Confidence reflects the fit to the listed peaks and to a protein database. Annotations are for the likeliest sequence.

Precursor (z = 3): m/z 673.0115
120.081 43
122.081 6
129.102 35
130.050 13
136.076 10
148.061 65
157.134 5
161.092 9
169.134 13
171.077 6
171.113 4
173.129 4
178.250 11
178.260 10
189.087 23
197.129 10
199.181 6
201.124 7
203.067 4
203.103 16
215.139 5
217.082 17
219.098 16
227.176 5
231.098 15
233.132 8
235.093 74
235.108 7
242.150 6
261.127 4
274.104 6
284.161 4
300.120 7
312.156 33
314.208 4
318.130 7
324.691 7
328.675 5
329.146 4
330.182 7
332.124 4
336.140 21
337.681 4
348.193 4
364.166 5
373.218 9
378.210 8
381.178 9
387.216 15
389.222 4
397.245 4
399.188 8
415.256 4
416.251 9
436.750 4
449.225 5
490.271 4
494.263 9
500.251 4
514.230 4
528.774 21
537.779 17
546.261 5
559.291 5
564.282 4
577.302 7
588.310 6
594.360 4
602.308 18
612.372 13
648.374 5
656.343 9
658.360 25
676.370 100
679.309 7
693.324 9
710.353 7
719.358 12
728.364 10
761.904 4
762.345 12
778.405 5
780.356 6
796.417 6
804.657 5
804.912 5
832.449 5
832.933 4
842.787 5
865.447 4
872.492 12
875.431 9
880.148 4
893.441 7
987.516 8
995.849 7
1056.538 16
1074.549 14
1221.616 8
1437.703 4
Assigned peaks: immonium F at 120.081, y1-H2O at 130.050, y1 at 148.061, internal-TS-CO at 161.092, internal-TS-H2O at 171.077, internal-SL-CO at 173.129, internal-TS at 189.087, b2-CH4SO at 197.129, internal-LL-CO at 199.181, internal-SL at 201.124, internal-DS at 203.067, internal-LT at 215.139, y2-H2O at 217.082, internal-LL at 227.176, a2 at 233.132, y2 at 235.093, internal-SF at 235.108, b2 at 261.127, internal-SVP at 284.161, internal-PVD at 312.156, internal-SLL at 314.208, y3-H2O at 318.130, internal-FSL-H2O at 330.182, y3 at 336.140, internal-FSL at 348.193, b7-H2O(2+) at 378.210, b7(2+) at 387.216, b3 at 389.222, internal-PVDS at 399.188, internal-SLLT at 415.256, internal-KTSV at 416.251, b8(2+) at 436.750, y4 at 449.225, b4 at 490.271, b9(2+) at 494.263, b10-H2O(2+) at 528.774, b10(2+) at 537.779, b5-H2O at 559.291, b5 at 577.302, b11-H2O(2+) at 602.308, b6-CH4SO at 612.372, a6 at 648.374, b6-H2O at 658.360, b6 at 676.370, internal-PVDSFF at 693.324, b13-H2O(2+) at 719.358, b13(2+) at 728.364, y7-H2O at 778.405, b15-H2O(2+) at 832.449, b15-NH3(2+) at 832.933, b8 at 872.492, b9 at 987.516, b10-H2O at 1056.538, b10 at 1074.549, b11 at 1221.616, b13-H2O at 1437.703
Candidate peptides:
#1 M(ox)LKTSVPVDSFFSLLTSE 99%
Modified residues: oxidation on M1 | Precursor mass error: +0.1 ppm | Intensity explained: 70% | Bond coverage: 15 of 17 | From protein: Acyl-CoA dehydrogenase family member 10 (ACAD10, Q6JQN1) | Location: 112-129 | Stretches of unproven order: M1-L2, F12-S13

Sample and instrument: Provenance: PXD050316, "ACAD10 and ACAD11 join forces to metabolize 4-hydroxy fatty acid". The origin of the sample is Homo sapiens. Experimental condition: material: cell lysate affinity pull-down; extract: anti-HA pull-down. Digestion: Glu-C. Instrument: Orbitrap Fusion Lumos; fragmentation: HCD.